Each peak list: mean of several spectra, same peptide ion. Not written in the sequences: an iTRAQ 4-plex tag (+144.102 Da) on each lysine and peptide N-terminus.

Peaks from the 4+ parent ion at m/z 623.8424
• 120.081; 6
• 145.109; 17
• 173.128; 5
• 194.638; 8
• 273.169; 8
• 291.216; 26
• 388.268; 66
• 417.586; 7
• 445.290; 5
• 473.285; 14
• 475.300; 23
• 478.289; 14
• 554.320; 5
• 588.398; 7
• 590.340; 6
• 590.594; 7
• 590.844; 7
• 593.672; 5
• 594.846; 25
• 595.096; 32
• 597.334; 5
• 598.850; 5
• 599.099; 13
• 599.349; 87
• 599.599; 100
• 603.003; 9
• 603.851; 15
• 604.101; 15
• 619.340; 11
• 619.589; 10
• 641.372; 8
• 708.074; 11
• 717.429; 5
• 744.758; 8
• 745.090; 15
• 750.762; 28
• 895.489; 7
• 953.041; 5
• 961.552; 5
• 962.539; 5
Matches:
  QSLPAS[+79.9663]IRPRLSTGSELSPK | 30%
  QSLPASIRPRLS[+79.9663]TGSELSPK | 30%
  QSLPASIRPRLSTGS[+79.9663]ELSPK | 20%
  QSLPASIRPRLST[+79.9663]GSELSPK | 5%
These differ only in where the modification sits.
Fragment ions, taking the likeliest candidate:
mz,ion
291.216,y1
388.268,y2
194.638,y2²⁺
475.300,y3
717.429,y5
962.539,y8
273.169,b1
473.285,b3
641.372,b5
961.552,y17-H3PO4²⁺
445.290,a3
599.349,precursor-H3PO4⁴⁺
619.340,precursor-H2O⁴⁺
619.589,precursor-NH3⁴⁺
145.109,tag ion
599.599,precursor-H3PO4⁴⁺ isotope

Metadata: Source organism: Mus musculus. Fragmentation was done with HCD.